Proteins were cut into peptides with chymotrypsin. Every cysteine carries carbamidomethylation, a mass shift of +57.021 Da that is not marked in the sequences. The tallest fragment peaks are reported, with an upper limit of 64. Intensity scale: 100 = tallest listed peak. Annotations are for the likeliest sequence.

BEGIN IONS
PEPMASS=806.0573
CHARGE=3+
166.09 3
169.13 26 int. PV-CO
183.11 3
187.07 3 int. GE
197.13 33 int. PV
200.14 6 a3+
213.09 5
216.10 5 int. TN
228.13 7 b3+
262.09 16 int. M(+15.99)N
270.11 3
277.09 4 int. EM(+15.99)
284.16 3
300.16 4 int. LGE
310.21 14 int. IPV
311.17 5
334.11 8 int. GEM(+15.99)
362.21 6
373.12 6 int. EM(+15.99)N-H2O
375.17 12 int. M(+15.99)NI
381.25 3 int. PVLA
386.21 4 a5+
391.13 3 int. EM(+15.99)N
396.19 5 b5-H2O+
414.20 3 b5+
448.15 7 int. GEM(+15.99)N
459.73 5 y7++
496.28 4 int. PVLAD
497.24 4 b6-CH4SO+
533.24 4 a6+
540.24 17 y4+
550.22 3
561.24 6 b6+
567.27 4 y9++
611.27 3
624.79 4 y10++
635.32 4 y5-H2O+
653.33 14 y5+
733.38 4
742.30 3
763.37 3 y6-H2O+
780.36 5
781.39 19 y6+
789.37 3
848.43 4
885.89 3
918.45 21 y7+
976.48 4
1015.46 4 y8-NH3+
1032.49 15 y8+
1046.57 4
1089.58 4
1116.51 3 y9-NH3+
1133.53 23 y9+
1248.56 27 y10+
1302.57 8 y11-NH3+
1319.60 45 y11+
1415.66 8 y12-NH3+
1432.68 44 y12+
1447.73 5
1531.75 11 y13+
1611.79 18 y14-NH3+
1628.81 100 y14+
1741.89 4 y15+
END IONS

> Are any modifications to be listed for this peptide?
Yes, as follows: oxidation on M6.

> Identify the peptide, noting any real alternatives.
{"GGLGEM(+15.99)NIPVLADTNHQISRDY": "confident"}

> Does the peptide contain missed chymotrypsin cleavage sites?
Uncut after L3 and L11; total 2.

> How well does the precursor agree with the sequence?
Error +0.5 ppm vs. calculated m/z 806.0569.

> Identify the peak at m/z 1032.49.
Peak m/z 1032.49 -> y8+: the last 8 residues (NHQISRDY), charge 1+.